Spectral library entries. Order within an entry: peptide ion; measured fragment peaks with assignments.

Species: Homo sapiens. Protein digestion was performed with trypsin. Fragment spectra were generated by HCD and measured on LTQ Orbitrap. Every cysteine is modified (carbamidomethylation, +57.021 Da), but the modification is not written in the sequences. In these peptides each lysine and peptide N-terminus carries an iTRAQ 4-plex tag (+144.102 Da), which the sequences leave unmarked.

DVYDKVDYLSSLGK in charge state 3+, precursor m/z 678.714
[101.087, 86]
[103.054, 175]
[110.071, 163]
[120.081, 297]
[127.050, 157]
[129.066, 66]
[129.102, 61]
[130.049, 67]
[130.064, 118]
[132.080, 98]
[136.075, 173] = imm Y
[141.065, 60]
[141.102, 69]
[145.060, 105]
[145.108, 250] = intact tag
[153.065, 62]
[154.060, 78]
[167.081, 135]
[167.092, 109]
[175.118, 101]
[183.112, 56]
[183.148, 77]
[195.076, 74]
[200.066, 133]
[212.103, 153]
[227.102, 62]
[228.182, 103]
[260.136, 133] = b1
[283.139, 80]
[291.215, 999] = y1
[301.199, 88]
[348.236, 242] = y2
[362.253, 753]
[374.252, 72]
[378.246, 77]
[379.743, 108]
[380.236, 142]
[388.266, 81]
[390.283, 57]
[392.262, 62]
[402.248, 167]
[404.297, 82]
[428.273, 103]
[428.541, 64]
[428.745, 75]
[429.238, 62]
[429.740, 74]
[430.239, 124]
[437.255, 887]
[437.750, 970]
[455.248, 105] = b5++
[461.320, 112] = y3
[472.300, 107]
[473.284, 516]
[477.293, 182]
[490.310, 71]
[491.294, 175]
[493.795, 74]
[494.291, 109]
[495.303, 70]
[499.311, 100]
[501.276, 68]
[501.315, 136]
[548.351, 68] = y4
[558.318, 105]
[562.297, 278] = b7++
[564.326, 89]
[590.364, 66]
[600.358, 85]
[601.343, 256]
[602.326, 195]
[607.324, 65]
[611.835, 68]
[612.335, 71]
[615.833, 328]
[616.329, 510]
[618.371, 87]
[619.358, 112]
[635.384, 238] = y5
[636.376, 95]
[637.293, 142] = b4
[641.805, 61]
[642.834, 57]
[643.828, 96] = b8++
[644.672, 150]
[651.355, 175]
[651.849, 258]
[652.347, 330]
[660.312, 112]
[661.502, 80]
[668.385, 68]
[673.040, 85]
[700.373, 61] = b9++
[729.400, 67]
[730.385, 71]
[731.454, 125]
[732.440, 128]
[748.463, 62] = y6
[773.400, 115]
[874.496, 56]
Match confidence: 90%